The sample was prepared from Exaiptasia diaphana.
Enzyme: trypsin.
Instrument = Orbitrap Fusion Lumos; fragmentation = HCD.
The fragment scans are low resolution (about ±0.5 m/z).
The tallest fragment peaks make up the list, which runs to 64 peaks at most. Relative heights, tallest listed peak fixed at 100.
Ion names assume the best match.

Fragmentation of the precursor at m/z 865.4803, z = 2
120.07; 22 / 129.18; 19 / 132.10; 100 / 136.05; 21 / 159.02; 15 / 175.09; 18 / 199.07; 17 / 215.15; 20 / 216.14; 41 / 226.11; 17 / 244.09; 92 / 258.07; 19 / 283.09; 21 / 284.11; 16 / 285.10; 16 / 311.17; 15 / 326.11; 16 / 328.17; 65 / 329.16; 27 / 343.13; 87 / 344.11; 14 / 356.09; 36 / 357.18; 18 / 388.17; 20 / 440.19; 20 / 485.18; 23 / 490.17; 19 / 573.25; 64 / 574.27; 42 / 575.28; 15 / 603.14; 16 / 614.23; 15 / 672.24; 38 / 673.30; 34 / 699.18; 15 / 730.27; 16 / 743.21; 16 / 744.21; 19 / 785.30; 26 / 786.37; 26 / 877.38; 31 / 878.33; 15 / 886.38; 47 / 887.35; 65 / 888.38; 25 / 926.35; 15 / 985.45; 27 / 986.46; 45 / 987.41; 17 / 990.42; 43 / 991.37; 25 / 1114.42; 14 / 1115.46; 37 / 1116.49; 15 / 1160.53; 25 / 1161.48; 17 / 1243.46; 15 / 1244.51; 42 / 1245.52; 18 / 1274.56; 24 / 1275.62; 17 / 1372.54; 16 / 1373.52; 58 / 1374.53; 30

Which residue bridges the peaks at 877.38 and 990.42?
The spacing of 113.04 matches leucine or isoleucine (L/I), whose residue mass is 113.08.

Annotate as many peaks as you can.
388.17 y3 +IQK; 730.27 y6 +NDI; 877.38 y7 +F; 990.42 y8 +I; 1160.53 y10 +GI; 1274.56 y11 +N; 744.21 y13(2+) +VI; 244.09 b2 +NE; 343.13 b3 +V; 1114.42 b10; 258.07 y2-17; 226.11 b2-18; 326.11 b3-17; 216.14 a2; 120.07 imm(F); 878.33 y7 13C; 991.37 y8 13C; 1161.48 y10 13C; 1275.62 y11 13C

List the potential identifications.
NEVINGIIFNDIIQK (near certain, 99%)

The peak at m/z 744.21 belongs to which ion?
What appears at m/z 744.21 is y13(2+), namely the last 13 residues (VINGIIFNDIIQK), charge 2+.

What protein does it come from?
Long-chain-fatty-acid--CoA ligase (A0A913XAR1), residues 579 to 593.